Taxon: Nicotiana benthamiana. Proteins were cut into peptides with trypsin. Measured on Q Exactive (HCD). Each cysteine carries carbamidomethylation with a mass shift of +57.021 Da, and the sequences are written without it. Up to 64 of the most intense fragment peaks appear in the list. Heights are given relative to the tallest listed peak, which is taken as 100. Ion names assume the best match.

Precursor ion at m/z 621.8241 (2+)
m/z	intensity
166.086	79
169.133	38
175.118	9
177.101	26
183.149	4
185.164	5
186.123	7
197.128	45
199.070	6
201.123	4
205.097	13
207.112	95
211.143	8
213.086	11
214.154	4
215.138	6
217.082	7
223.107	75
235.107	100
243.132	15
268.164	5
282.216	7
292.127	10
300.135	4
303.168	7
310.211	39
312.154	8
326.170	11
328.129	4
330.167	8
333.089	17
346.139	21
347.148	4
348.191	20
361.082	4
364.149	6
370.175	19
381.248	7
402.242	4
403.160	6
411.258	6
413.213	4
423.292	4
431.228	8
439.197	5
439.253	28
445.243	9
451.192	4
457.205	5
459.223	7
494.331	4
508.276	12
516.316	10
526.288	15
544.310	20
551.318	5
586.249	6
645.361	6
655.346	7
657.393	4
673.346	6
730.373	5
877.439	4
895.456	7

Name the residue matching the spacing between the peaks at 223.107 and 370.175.
That is a gap of 147.068, so it matches phenylalanine (F) (residue mass 147.068).

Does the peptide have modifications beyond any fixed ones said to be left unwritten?
Modifications to report: none.

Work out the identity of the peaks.
166.086 y1; 169.133 internal PV-CO; 183.149 internal LP-CO; 197.128 internal PV; 199.070 internal ES-H2O; 205.097 y2-H2O; 207.112 a2; 211.143 internal LP; 215.138 internal IE-CO; 217.082 internal ES; 223.107 y2; 235.107 b2; 243.132 internal IE; 292.127 internal SFG; 310.211 internal LPV; 312.154 internal IES-H2O; 330.167 internal IES; 346.139 internal ESF-H2O; 348.191 b3; 364.149 internal ESF; 370.175 y3; 423.292 internal LPVI; 439.197 y4-H2O; 439.253 internal PVIE; 445.243 b4; 457.205 y4; 516.316 a5; 526.288 internal PVIES; 544.310 b5; 586.249 y5; 657.393 b6; 877.439 y8-H2O; 895.456 y8

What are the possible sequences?
AYLPVIESFGF (confidence 99%)

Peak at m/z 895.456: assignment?
At m/z 895.456: y8, corresponding to the last 8 residues (PVIESFGF), charge 1+.

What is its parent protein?
Elongation factor 2 (LOC104247157, A0A1U7YHJ7, Nicotiana sylvestris), residues 771 to 781; number of other genes with the same peptide: 4.